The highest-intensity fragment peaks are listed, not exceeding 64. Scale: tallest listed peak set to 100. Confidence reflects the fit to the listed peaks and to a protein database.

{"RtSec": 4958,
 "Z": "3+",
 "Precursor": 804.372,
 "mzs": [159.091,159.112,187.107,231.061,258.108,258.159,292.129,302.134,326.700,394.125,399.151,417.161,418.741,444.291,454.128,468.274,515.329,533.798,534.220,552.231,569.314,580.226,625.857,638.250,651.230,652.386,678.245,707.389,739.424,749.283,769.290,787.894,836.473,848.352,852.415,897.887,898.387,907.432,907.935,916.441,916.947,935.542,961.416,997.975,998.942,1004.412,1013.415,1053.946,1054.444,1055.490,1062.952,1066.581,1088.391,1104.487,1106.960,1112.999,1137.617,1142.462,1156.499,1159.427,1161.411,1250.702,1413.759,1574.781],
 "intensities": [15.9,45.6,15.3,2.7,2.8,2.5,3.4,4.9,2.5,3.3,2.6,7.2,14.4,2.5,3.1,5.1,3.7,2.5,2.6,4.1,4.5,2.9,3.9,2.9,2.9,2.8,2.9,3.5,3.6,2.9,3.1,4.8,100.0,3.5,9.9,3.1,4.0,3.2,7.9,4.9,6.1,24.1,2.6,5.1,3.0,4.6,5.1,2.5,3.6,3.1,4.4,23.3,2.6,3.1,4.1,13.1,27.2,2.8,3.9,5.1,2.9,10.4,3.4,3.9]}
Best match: SVDDYQEC[Carboxymethyl]YLAMVPSHAVVAR
Probability: 99%
Runners-up: n/a
Share of listed intensity explained: 82% | Bond coverage: 16 of 20 | Organism: Bos taurus | Measured neutral mass: 2410.094 Da | Residues the ladder does not order: S1-V2, V18-R21
Peaks accounted for:
y8: 836.473
a2: 159.112
y11: 1137.617
y9: 935.542
y10: 1066.581
b2: 187.107
y8++: 418.741
y19++: 1112.999
y12: 1250.702
y15++: 852.415
y16-NH3++: 907.935
b4: 417.161
y16++ isotope: 916.947
y9++: 468.274
y17++: 997.975
b3: 302.134
y16++: 916.441
y14++: 787.894
y11++: 569.314
a5: 552.231
y14: 1574.781
y12++: 625.857
y5: 515.329
y7: 739.424
y13++: 707.389
y13: 1413.759
internal YQ: 292.129
internal DDY: 394.125
y16-H2O++: 907.432
y19-NH3++: 1104.487
y18++: 1055.490
internal EC[Carboxymethyl]Y: 454.128
b9: 1161.411
b5: 580.226
y6: 652.386
internal QE: 258.108
internal DD: 231.061
b4-H2O: 399.151
y4: 444.291
y10++: 533.798
y6++: 326.700

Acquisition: The biological material was derived from Homo sapiens. Experimental condition: strain: adipose-derived mesenchymal stromal cells; material: conditioned medium; treatment: none (resting); extract: proteins retained on 3 kDa filter. Digest: trypsin. MS used: Orbitrap Fusion.